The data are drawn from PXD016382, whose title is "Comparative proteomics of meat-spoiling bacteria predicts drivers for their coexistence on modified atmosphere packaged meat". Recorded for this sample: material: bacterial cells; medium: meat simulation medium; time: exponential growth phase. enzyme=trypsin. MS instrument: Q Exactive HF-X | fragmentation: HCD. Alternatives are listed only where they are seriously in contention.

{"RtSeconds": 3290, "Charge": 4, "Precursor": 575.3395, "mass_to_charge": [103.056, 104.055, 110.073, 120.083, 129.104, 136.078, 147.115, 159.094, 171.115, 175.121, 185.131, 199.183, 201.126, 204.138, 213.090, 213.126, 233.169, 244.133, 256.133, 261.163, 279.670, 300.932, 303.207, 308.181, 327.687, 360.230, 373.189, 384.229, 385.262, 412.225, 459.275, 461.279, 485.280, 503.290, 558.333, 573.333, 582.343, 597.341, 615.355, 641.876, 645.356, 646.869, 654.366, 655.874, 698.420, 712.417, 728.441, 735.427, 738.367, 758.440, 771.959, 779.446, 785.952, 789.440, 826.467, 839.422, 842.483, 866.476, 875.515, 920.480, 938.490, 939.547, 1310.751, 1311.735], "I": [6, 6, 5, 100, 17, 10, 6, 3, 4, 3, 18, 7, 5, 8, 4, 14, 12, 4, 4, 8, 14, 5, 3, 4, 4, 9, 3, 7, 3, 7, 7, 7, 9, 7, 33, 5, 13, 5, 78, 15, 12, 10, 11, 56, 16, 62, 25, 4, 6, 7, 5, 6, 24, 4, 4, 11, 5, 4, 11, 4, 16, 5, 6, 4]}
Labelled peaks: y_1 at 147.115, y_2 at 204.138, y_3 at 303.207, y_4 at 360.230, y_5 at 461.279, y_6 at 558.333, y_6^2 at 279.670, y_7 at 615.355, y_7^2 at 308.181, y_8 at 728.441, y_9 at 875.515, b_5 at 485.280, b_13 at 1310.751, b_13^2 at 655.874, b_14^2 at 712.417, b_15^2 at 785.952, y_1-H2O at 129.104, y_7-H2O at 597.341, b_12-H2O^2 at 573.333, b_13-H2O^2 at 646.869, int. GL at 171.115, int. DP at 213.090, int. FI-CO at 233.169, int. KD at 244.133, int. GPT at 256.133, int. FI at 261.163, int. KDPA at 412.225, Imm-F at 120.083
Match: AGLKDPARPIGSFIFLGPTGVGK - confident
PTMs: none; Elemental formula: C107H172N28O28; Monoisotopic mass: 2297.2896 Da; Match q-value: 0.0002; Observed mass: 2297.329 Da